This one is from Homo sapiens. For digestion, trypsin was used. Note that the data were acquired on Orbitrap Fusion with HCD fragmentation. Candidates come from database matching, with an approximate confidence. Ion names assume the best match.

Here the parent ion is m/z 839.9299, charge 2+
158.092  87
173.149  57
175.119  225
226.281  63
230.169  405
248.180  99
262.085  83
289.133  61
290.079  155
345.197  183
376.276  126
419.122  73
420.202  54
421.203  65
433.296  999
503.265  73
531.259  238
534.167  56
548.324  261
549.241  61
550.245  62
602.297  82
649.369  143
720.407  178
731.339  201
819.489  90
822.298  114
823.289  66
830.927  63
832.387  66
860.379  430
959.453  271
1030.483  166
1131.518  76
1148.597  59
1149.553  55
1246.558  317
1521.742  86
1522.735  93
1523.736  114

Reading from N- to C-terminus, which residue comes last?
Residue: lysine (K).

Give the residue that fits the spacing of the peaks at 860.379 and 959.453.
The two peaks differ by 99.074; this matches valine (V), residue mass 99.068.

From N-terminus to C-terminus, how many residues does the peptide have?
12 residues in total.

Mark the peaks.
y1 376.276
y2 433.296
y3 548.324
y4 649.369
y5 720.407
y9 1148.597
b1 345.197
b3 531.259
b4 602.297
b5 731.339
b6 860.379
b7 959.453
b8 1030.483
b10 1246.558
a3 503.265
a6 832.387
prec-H2O++ 830.927
tag ion 230.169

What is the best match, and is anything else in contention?
1. (tmt)-DGEAEEVATN(deam)GK(tmt), secure

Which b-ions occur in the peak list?
b1, b3, b4, b5, b6, b7, b8 and b10.

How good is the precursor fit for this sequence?
The theoretical m/z is 839.9304, which gives an error of -0.6 ppm.

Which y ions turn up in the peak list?
y1, y2, y3, y4, y5 and y9.

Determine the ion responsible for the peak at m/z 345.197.
The signal at m/z 345.197 is annotated b1: the first residue (D), charge 1+.